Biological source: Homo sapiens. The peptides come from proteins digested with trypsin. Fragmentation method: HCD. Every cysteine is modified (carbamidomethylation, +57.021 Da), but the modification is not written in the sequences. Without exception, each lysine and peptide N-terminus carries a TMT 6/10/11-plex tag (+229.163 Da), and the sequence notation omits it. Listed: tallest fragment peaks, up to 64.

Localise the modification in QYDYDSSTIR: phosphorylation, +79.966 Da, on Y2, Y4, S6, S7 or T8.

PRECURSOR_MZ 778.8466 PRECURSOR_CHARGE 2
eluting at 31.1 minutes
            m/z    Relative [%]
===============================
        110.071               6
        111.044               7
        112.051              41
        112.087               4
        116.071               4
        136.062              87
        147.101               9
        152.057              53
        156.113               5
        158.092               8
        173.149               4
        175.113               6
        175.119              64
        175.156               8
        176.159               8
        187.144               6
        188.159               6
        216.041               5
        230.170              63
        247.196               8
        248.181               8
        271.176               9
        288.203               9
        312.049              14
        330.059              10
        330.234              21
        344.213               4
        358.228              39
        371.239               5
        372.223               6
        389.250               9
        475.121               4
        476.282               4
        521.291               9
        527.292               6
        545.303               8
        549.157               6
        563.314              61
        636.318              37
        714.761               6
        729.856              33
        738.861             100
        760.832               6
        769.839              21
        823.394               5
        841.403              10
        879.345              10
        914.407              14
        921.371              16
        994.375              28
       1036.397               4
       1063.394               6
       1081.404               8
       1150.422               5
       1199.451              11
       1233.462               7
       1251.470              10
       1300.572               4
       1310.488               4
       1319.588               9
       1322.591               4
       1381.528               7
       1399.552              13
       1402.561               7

b(2) at 521.291, b(3) at 636.318 and y(7) at 921.371: consistent with Y4, not with Y2. The ion evidence from y(5) at 563.314, b(4) at 879.345 and b(5) at 994.375 matches a modified Y4 and not a modification on S6. y(5) at 563.314, b(4) at 879.345 and b(5) at 994.375 can be explained by Y4 but not by S7. Modification site Y4, peptide QYDY[Phospho]DSSTIR.

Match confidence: confident, 99%
Peaks accounted for: 175.119: y(1), 288.203: y(2), 389.250: y(3), 476.282: y(4), 563.314: y(5), 921.371: y(7), 1036.397: y(8), 1199.451: y(9), 358.228: b(1), 521.291: b(2), 636.318: b(3), 879.345: b(4), 994.375: b(5), 1081.404: b(6), 158.092: y(1)-NH3, 271.176: y(2)-NH3, 371.239: y(3)-H2O, 372.223: y(3)-NH3, 545.303: y(5)-H2O, 1063.394: b(6)-H2O, 1150.422: b(7)-H2O, 1251.470: b(8)-H2O, 330.234: a(1), 729.856: parent-H3PO4²⁺, 769.839: parent-H2O²⁺, 112.087: immonium R-NH3, 216.041: immonium Y(ph), 230.170: tag ion